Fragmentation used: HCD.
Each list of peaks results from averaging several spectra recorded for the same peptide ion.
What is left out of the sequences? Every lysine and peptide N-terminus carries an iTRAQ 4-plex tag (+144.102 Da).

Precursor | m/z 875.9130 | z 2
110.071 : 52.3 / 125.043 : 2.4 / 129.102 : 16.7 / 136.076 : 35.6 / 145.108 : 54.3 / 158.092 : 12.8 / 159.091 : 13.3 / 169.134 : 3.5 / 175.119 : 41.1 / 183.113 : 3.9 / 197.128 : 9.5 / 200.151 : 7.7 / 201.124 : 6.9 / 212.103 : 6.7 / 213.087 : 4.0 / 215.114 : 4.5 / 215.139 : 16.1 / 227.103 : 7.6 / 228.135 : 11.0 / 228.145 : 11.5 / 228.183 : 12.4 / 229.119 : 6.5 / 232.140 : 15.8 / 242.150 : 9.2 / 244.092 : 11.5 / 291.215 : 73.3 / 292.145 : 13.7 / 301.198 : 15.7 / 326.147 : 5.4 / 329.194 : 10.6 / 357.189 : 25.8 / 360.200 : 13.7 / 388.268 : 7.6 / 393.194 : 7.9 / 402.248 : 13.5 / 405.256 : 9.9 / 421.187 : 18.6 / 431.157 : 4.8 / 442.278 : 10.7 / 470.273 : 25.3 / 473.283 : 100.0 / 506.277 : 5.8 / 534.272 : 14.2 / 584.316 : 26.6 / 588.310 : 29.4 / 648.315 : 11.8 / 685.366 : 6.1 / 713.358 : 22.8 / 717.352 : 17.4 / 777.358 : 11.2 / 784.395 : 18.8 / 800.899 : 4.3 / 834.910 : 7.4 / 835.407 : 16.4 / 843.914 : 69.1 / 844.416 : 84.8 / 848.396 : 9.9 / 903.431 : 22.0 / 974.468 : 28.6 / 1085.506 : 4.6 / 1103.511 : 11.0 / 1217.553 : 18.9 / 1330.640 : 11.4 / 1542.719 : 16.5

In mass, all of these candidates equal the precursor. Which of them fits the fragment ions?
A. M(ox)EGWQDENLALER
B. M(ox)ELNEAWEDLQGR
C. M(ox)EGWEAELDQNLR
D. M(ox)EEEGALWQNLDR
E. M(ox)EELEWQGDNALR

Select B (M(ox)ELNEAWEDLQGR). b and y ions matched in the spectrum: 4 for A, 17 for B, 5 for C, 4 for D and 6 for E.

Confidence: 99%
Assigned peaks: 145.108 -> whole tag | 158.092 -> y1-NH3 | 159.091 -> imm W | 175.119 -> y1 | 215.114 -> y2-NH3 | 232.140 -> y2 | 292.145 -> b1 | 357.189 -> b2-CH4SO | 360.200 -> y3 | 393.194 -> a2 | 421.187 -> b2 | 431.157 -> int WED | 470.273 -> b3-CH4SO | 473.283 -> y4 | 506.277 -> a3 | 534.272 -> b3 | 584.316 -> b4-CH4SO | 588.310 -> y5 | 648.315 -> b4 | 713.358 -> b5-CH4SO | 717.352 -> y6 | 777.358 -> b5 | 784.395 -> b6-CH4SO | 843.914 -> parent-CH4SO++ | 844.416 -> parent-CH4SO++ 13C | 848.396 -> b6 | 903.431 -> y7 | 974.468 -> y8 | 1085.506 -> y9-H2O | 1103.511 -> y9 | 1217.553 -> y10 | 1330.640 -> y11